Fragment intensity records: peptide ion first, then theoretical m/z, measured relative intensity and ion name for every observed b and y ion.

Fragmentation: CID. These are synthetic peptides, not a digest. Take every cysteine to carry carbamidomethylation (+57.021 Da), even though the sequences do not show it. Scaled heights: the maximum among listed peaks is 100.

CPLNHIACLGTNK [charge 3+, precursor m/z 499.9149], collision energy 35
147.113,1 y1
210.116,1 y4^2
258.091,3 b2
261.156,3 y2
266.658,2 y5^2
311.642,16 b5^2
346.673,9 y6^2
362.203,3 y3
368.184,38 b6^2
371.175,7 b3
382.192,4 y7^2
403.703,26 b7^2
419.225,35 y4
438.734,18 y8^2
483.718,12 b8^2
485.218,7 b4
507.263,6 y9^2
532.309,25 y5
540.260,5 b9^2
564.285,10 y10^2
568.771,4 b10^2
619.294,3 b11^2
620.827,34 y11^2
622.277,58 b5
669.353,19 y12^2
676.316,6 b12^2
692.340,42 y6
735.361,3 b6
763.377,100 y7
806.398,4 b7
876.461,7 y8
966.428,1 b8
1013.520,1 y9
1079.512,1 b9
1127.563,1 y10
1136.534,1 b10
1237.582,1 b11
1240.647,1 y11

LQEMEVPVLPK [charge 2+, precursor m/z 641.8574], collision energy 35
242.150,27 b2
244.166,18 y2
277.189,1 y5^2
357.250,9 y3
371.193,19 b3
391.245,1 y7^2
456.318,2 y4
502.233,10 b4
521.286,1 y9^2
553.371,75 y5
585.315,9 y10^2
631.276,10 b5
652.439,23 y6
730.344,30 b6
781.482,32 y7
827.397,3 b7
912.522,37 y8
926.465,9 b8
1039.549,33 b9
1041.565,100 y9
1136.602,1 b10
1169.623,1 y10

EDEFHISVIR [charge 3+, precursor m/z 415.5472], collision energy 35
144.605,1 y2^2
175.119,3 y1
194.139,4 y3^2
237.655,6 y4^2
245.077,2 b2
288.203,28 y2
294.197,5 y5^2
362.727,100 y6^2
374.119,2 b3
386.169,4 b6^2
387.271,42 y3
436.261,90 y7^2
474.303,20 y4
500.782,50 y8^2
521.188,2 b4
535.761,1 b9^2
558.296,2 y9^2
587.388,3 y5
658.247,1 b5
724.446,1 y6

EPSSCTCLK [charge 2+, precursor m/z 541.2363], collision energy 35
147.113,1 y1
227.103,1 b2
260.197,23 y2
261.141,1 y4^2
314.135,1 b3
341.157,1 y5^2
384.673,6 y6^2
401.167,1 b4
420.228,37 y3
428.189,100 y7^2
521.275,55 y4
561.197,1 b5
662.245,1 b6
681.306,55 y5
768.338,39 y6
855.370,24 y7
935.360,2 b8
952.423,1 y8

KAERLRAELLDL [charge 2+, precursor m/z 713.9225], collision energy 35
200.139,1 b2
247.129,1 y2
329.182,1 b3
360.213,1 y3
377.738,1 b6^2
413.256,1 b7^2
415.243,1 y7^2
473.297,1 y4
477.778,9 b8^2
485.283,18 b4
534.320,3 b9^2
549.835,6 y9^2
590.862,7 b10^2
598.367,1 b5
602.340,1 y5
614.356,1 y10^2
648.375,100 b11^2
673.377,1 y6
754.468,1 b6
825.505,1 b7
829.478,1 y7
942.562,2 y8
954.548,1 b8
1067.632,1 b9
1098.663,1 y9
1180.716,1 b10
1227.706,1 y10
1295.743,1 b11
1298.743,1 y11